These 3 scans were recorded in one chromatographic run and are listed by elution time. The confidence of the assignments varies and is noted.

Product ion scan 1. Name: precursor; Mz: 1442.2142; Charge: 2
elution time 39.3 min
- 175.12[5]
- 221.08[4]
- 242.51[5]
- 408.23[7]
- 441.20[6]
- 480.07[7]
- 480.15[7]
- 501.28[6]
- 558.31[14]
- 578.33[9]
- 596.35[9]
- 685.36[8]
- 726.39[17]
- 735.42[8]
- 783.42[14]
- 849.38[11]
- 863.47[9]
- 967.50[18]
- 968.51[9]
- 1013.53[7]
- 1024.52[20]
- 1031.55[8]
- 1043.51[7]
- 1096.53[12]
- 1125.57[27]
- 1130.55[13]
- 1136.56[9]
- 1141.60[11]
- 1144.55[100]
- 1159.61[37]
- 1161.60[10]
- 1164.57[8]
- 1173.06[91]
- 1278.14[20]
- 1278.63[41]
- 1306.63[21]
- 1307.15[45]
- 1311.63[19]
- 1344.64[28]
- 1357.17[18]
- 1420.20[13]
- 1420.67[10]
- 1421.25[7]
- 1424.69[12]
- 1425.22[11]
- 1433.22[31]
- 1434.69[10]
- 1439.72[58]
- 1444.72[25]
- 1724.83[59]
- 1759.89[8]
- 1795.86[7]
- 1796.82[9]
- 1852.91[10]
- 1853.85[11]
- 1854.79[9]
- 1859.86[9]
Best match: GLTGPIGPP(ox)GPAGAP(ox)GDKGETGPSGPAGPTGAR (prob. 0.70); another sequence or form (prob. 0.30)
Interpreted peaks: 175.12 y_1; 408.23 b_5-H2O; 501.28 y_5; 558.31 y_6; 578.33 b_7-H2O; 596.35 b_7; 726.39 y_8; 783.42 y_9; 863.47 b_10; 967.50 y_11; 1013.53 b_12-H2O; 1024.52 y_12; 1031.55 b_12; 1125.57 y_13; 1141.60 b_14-H2O; 1144.55 y_26^2; 1159.61 b_14; 1164.57 y_27-NH3^2; 1173.06 y_27^2; 1278.14 y_29^2; 1278.63 y_29^2 isotope; 1306.63 y_30^2; 1311.63 y_15; 1357.17 y_31^2; 1433.22 parent-H2O^2; 1439.72 y_16; 1444.72 b_17; 1724.83 y_19; 1795.86 y_20; 1852.91 y_21

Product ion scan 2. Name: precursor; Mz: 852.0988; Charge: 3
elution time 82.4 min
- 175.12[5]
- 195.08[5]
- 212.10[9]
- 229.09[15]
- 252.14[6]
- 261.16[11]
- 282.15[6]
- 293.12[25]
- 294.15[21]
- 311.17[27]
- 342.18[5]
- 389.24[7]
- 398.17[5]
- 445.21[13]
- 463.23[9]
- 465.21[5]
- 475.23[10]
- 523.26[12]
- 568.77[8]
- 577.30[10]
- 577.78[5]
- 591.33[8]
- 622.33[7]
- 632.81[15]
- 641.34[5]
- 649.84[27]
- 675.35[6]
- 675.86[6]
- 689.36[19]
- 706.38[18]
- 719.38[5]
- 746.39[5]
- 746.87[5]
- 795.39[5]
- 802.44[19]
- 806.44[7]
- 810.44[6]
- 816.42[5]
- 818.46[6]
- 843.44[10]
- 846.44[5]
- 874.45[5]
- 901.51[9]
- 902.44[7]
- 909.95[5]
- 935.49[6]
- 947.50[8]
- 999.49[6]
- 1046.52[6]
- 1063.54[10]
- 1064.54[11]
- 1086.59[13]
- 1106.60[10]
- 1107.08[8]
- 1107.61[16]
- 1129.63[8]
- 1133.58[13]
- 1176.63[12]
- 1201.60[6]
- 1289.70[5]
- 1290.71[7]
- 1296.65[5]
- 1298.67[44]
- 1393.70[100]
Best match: NNIDKLEGDHQLIQEALVFDNK at M+1 (prob. 0.85); another sequence or form (prob. 0.15)
Interpreted peaks: 229.09 b_2; 261.16 y_2; 342.18 b_3; 523.26 y_4; 568.77 b_10^2; 622.33 y_5; 632.81 b_11^2; 689.36 b_12^2; 806.44 y_7; 874.45 b_15^2; 909.95 b_16^2; 935.49 y_8; 999.49 b_9; 1046.52 y_9-NH3; 1063.54 y_9; 1064.54 y_9 isotope; 1176.63 y_10; 1289.70 y_11; 1290.71 y_11 isotope

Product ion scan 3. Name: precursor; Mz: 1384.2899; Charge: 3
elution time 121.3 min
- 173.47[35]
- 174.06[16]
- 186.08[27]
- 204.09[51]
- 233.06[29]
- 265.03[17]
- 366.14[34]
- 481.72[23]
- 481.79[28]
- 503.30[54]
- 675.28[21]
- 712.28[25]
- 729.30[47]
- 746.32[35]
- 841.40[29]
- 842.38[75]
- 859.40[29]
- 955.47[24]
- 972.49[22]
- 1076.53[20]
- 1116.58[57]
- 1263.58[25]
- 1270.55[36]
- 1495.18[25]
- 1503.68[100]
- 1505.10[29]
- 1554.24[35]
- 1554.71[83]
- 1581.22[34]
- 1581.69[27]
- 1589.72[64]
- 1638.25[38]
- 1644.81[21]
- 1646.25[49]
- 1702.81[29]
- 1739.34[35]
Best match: AC(cm)LQNSAIIATPEQLQAAYEDGFHQC(cm)DAGWLADQTVR at M+1 (prob. 0.90)
Interpreted peaks: 233.06 b_2; 503.30 y_4; 675.28 b_6; 729.30 b_7-NH3; 746.32 b_7; 841.40 b_8-H2O; 842.38 b_8-NH3; 859.40 b_8; 955.47 b_9-NH3; 972.49 b_9; 1116.58 y_10; 1495.18 y_26-NH3^2; 1503.68 y_26^2; 1581.22 y_28-NH3^2; 1581.69 b_29^2; 1589.72 y_28^2; 1646.25 y_29^2; 1702.81 y_30^2

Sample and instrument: Source species: Sus scrofa. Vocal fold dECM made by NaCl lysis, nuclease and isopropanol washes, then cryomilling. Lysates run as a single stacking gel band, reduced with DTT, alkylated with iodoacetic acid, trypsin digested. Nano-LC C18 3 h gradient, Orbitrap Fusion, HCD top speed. Experimental condition: material: vocal fold; treatment: decellularized. Proteins were proteolysed with trypsin. The mass spectrometer was Orbitrap Fusion.